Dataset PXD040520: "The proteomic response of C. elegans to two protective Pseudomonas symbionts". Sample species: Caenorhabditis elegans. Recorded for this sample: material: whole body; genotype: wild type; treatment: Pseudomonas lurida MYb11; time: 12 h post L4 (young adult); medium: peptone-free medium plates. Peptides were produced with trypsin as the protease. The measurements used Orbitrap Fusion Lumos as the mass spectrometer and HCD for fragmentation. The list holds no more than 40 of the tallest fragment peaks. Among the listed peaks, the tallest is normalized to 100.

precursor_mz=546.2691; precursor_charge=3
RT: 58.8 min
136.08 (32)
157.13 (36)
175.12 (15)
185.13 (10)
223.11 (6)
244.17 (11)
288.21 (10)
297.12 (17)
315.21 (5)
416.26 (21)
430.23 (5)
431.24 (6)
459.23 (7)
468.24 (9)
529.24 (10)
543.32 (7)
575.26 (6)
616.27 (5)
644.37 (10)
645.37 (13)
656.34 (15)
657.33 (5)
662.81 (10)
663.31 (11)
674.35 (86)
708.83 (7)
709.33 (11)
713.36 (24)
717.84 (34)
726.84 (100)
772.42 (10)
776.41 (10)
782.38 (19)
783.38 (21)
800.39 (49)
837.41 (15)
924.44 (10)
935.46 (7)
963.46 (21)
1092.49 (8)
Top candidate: ALQREDSYEEQIR
Assignment confidence: high, 99%
PTMs: none | Precursor error: +0.1 ppm | Explained intensity: 79% | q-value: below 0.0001 | Protein's organism: Caenorhabditis elegans
Peak annotations: 726.84 y11++; 674.35 y5+; 800.39 b7+; 157.13 a2+; 717.84 y11-H2O++; 136.08 immonium Y; 713.36 b6+; 783.38 y12++; 416.26 y3+; 963.46 b8+; 782.38 b7-H2O+; 656.34 y5-H2O+; 175.12 y1+; 837.41 y6+; 663.31 y10++ iso1; 662.81 y10++; 529.24 internal QRED; 924.44 y7+; 185.13 b2+; 288.21 y2+; 1092.49 b9+; 657.33 y5-NH3+